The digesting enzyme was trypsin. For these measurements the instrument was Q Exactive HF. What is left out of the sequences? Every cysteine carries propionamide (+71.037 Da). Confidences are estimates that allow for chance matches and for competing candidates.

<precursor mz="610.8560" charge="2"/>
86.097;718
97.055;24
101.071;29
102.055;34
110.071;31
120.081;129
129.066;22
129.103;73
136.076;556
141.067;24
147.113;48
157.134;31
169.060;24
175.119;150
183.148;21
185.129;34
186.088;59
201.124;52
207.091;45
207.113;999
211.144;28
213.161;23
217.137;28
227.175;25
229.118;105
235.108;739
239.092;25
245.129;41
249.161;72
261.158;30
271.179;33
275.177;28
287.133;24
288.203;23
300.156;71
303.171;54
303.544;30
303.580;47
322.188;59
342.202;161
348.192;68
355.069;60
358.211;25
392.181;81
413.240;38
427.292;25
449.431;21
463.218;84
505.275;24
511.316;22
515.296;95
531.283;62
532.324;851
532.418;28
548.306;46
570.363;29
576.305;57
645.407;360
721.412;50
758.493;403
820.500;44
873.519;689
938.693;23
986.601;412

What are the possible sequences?
1) AYLDLLPFIR (very strong)

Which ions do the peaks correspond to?
m/z 86.097: L/I immonium
m/z 120.081: F immonium
m/z 136.076: Y immonium
m/z 175.119: y(1)
m/z 183.148: internal LP-CO
m/z 201.124: internal LD-CO
m/z 207.113: a(2)
m/z 211.144: internal LP
m/z 227.175: internal LL
m/z 229.118: internal LD
m/z 235.108: b(2)
m/z 245.129: internal PF
m/z 261.158: internal FI
m/z 271.179: y(2)-NH3
m/z 288.203: y(2)
m/z 342.202: internal LDL
m/z 348.192: b(3)
m/z 358.211: internal LPF
m/z 392.181: internal YLD
m/z 463.218: b(4)
m/z 515.296: y(4)-NH3
m/z 532.324: y(4)
m/z 548.306: a(5)
m/z 576.305: b(5)
m/z 645.407: y(5)
m/z 758.493: y(6)
m/z 873.519: y(7)
m/z 986.601: y(8)

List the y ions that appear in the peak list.
y1, y2, y4, y5, y6, y7 and y8.

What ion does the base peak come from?
m/z 207.113 represents a(2), namely the first 2 residues (AY), charge 1+, minus CO.

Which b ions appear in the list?
b2, b3, b4 and b5.

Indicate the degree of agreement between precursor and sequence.
Referenced to the computed m/z of 610.8555, the error is +0.8 ppm.